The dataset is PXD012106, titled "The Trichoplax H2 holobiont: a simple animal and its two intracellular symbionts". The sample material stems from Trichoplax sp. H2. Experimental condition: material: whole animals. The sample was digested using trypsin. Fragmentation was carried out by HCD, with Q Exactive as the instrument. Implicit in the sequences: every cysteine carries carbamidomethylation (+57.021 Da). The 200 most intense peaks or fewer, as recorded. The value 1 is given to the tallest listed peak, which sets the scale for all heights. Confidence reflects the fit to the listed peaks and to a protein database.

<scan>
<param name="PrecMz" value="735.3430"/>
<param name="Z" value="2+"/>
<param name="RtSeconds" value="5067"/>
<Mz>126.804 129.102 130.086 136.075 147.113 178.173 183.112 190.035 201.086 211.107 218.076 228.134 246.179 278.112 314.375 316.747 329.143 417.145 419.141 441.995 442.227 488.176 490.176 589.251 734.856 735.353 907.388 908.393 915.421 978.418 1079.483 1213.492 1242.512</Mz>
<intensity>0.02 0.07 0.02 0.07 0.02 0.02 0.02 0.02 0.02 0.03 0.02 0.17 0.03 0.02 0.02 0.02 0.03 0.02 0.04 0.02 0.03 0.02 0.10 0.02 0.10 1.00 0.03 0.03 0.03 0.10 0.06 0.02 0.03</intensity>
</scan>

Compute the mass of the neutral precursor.
Mass (neutral) 1468.671 Da, computed as (m/z − 1.00728) × 2.

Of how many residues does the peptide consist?
Length: 13 residues.

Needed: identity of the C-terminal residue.
K = lysine.

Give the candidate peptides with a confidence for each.
LNYTATDSNDEVK 99%

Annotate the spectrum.
129.102 [y1-H2O], 130.086 [y1-NH3], 136.075 [Imm-Y], 147.113 [y1], 211.107 [b2-NH3], 228.134 [b2], 246.179 [y2], 278.112 [internal-NY], 907.388 [y8], 908.393 [y8 M+1], 978.418 [y9], 1079.483 [y10]